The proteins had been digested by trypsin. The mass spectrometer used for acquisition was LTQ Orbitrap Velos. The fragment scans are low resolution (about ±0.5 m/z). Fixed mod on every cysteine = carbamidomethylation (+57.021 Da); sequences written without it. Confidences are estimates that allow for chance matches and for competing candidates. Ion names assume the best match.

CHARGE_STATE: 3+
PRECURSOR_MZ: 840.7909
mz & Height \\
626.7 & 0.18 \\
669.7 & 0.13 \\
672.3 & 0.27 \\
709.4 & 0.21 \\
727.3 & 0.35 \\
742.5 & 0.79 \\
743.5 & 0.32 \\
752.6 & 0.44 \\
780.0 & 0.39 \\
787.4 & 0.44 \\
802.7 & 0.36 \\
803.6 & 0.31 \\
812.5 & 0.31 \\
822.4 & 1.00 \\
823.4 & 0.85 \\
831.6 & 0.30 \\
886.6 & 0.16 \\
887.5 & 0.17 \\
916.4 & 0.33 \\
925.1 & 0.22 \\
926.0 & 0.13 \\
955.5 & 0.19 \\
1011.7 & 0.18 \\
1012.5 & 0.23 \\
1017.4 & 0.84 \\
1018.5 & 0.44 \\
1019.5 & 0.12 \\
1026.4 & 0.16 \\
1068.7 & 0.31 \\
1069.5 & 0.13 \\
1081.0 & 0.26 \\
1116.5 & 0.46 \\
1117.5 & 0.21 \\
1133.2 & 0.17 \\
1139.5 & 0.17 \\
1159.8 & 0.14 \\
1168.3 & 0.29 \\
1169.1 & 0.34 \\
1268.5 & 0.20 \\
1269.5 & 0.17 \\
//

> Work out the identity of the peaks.
y6 (672.3), b13^2+ (752.6), y7 (787.4), y8 (916.4), b16^2+ (925.1), y16^2+ (955.5), y17^2+ (1012.5), y9 (1017.4), y9 13C (1018.5), b9 (1026.4), y18^2+ (1068.7), y10 (1116.5), y10 13C (1117.5), y19^2+ (1133.2), b10 (1139.5), b21-H2O^2+ or y20-H2O^2+ (1159.8), b11 (1268.5), b11 13C (1269.5)

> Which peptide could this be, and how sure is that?
LAAELNK[Label:13C(6)15N(2)]FMLEK[Label:13C(6)15N(2)]VTEDTSSVLR[Label:13C(6)15N(4)]
Probability correct: 0.99

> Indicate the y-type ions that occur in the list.
y6, y7, y8, y9, y10, y16, y17, y18 and y19.

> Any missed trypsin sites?
Count: 0.